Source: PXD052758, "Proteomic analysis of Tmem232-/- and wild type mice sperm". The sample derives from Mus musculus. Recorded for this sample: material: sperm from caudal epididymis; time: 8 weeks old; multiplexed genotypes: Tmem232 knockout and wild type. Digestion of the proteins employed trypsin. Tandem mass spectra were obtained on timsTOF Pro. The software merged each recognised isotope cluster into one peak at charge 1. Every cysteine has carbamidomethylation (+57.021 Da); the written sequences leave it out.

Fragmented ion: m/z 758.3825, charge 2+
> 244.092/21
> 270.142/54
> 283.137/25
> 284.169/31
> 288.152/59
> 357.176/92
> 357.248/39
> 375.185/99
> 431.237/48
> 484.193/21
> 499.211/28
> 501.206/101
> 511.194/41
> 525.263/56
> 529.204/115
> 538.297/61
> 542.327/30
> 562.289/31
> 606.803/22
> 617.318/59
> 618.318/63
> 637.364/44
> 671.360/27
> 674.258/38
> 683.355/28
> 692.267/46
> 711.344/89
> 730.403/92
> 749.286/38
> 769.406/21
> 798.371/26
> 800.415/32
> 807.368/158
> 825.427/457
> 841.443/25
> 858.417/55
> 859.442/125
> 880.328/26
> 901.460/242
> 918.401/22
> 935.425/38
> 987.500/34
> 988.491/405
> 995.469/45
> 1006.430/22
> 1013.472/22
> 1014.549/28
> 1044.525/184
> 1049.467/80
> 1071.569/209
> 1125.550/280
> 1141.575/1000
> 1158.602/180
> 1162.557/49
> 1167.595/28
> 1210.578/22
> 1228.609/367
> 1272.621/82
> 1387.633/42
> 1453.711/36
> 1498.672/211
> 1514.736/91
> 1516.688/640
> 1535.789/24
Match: SSISPGQELWFHK
Certainty: secure, 99%
Lower-ranked matches: none found
Chemical formula: C70H102N18O20 | Precursor error: -0.9 ppm | Share of listed intensity explained: 37% | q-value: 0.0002 | Protein match: Endothelial lipase (Lipg, Q9WVG5) | Protein's organism: Mus musculus
Interpreted peaks:
> 244.092/21 [unassigned]
> 270.142/54 [b_3-18]
> 283.137/25 [int(PGQ)]
> 284.169/31 [y_2]
> 288.152/59 [b_3]
> 357.176/92 [b_4-18]
> 357.248/39 [unassigned]
> 375.185/99 [b_4]
> 431.237/48 [y_3]
> 484.193/21 [unassigned]
> 499.211/28 [unassigned]
> 501.206/101 [unassigned]
> 511.194/41 [unassigned]
> 525.263/56 [int(PGQEL)]
> 529.204/115 [unassigned]
> 538.297/61 [unassigned]
> 542.327/30 [unassigned]
> 562.289/31 [y_9-18(2+)]
> 606.803/22 [unassigned]
> 617.318/59 [y_4]
> 618.318/63 [unassigned]
> 637.364/44 [unassigned]
> 671.360/27 [y_11(2+)]
> 674.258/38 [unassigned]
> 683.355/28 [unassigned]
> 692.267/46 [unassigned]
> 711.344/89 [int(PGQELW)]
> 730.403/92 [y_5]
> 749.286/38 [unassigned]
> 769.406/21 [unassigned]
> 798.371/26 [unassigned]
> 800.415/32 [unassigned]
> 807.368/158 [unassigned]
> 825.427/457 [unassigned]
> 841.443/25 [y_6-18]
> 858.417/55 [unassigned]
> 859.442/125 [y_6]
> 880.328/26 [unassigned]
> 901.460/242 [unassigned]
> 918.401/22 [unassigned]
> 935.425/38 [unassigned]
> 987.500/34 [y_7]
> 988.491/405 [unassigned]
> 995.469/45 [unassigned]
> 1006.430/22 [unassigned]
> 1013.472/22 [unassigned]
> 1014.549/28 [unassigned]
> 1044.525/184 [y_8]
> 1049.467/80 [unassigned]
> 1071.569/209 [unassigned]
> 1125.550/280 [unassigned]
> 1141.575/1000 [y_9]
> 1158.602/180 [unassigned]
> 1162.557/49 [unassigned]
> 1167.595/28 [unassigned]
> 1210.578/22 [y_10-18]
> 1228.609/367 [y_10]
> 1272.621/82 [unassigned]
> 1387.633/42 [unassigned]
> 1453.711/36 [unassigned]
> 1498.672/211 [unassigned]
> 1514.736/91 [unassigned]
> 1516.688/640 [unassigned]
> 1535.789/24 [unassigned]